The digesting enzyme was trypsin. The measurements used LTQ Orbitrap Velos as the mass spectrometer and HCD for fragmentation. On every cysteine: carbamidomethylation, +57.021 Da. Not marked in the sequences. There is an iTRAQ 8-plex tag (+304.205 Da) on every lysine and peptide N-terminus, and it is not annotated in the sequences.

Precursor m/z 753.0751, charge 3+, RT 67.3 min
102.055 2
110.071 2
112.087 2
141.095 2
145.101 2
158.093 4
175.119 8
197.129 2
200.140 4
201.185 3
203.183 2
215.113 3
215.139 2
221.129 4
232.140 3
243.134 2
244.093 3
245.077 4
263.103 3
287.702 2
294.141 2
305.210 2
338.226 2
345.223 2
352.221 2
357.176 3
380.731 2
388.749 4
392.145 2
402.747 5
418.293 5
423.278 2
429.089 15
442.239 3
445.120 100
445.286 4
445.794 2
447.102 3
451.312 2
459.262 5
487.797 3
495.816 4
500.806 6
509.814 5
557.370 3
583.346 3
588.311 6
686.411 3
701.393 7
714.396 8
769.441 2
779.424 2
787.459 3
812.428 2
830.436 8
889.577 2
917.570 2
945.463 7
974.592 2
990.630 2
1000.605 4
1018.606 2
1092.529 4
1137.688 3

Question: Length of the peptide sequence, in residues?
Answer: Number of residues: 16.

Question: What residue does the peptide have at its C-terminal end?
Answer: The residue is arginine (R).

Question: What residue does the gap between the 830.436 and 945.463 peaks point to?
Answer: The step is 115.027; aspartate (D) has residue mass 115.027 and matches it.

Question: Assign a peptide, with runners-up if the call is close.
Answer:
  LRETLTFFDELENIGR, probability 99%

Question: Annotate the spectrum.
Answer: imm E at 102.06, imm R-NH3 at 112.09, y1-NH3 at 158.09, y1 at 175.12, y2-NH3 at 215.11, y2 at 232.14, b2²⁺ at 287.70, tag ion at 305.21, y3 at 345.22, b3²⁺ at 352.22, int. LEN at 357.18, int. FDE at 392.15, b4²⁺ at 402.75, b1 at 418.29, y4-NH3 at 442.24, y4 at 459.26, b6-H2O²⁺ at 500.81, b6²⁺ at 509.81, b2-NH3 at 557.37, b7²⁺ at 583.35, y5 at 588.31, b3-NH3 at 686.41, y6 at 701.39, b9²⁺ at 714.40, b4-NH3 at 787.46, y7-H2O at 812.43, y7 at 830.44, a5 at 889.58, b5 at 917.57, y8 at 945.46, a6 at 990.63, b6-H2O at 1000.61, b6 at 1018.61, y9 at 1092.53

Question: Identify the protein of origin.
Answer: Protein MIS12 homolog (Mis12, Q7TQ72, Rattus norvegicus), residues 153 to 168.

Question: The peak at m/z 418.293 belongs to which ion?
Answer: The peak at m/z 418.293 is the ion b1, which here means the first residue (L), charge 1+.

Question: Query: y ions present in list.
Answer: y1, y2, y3, y4, y5, y6, y7, y8 and y9.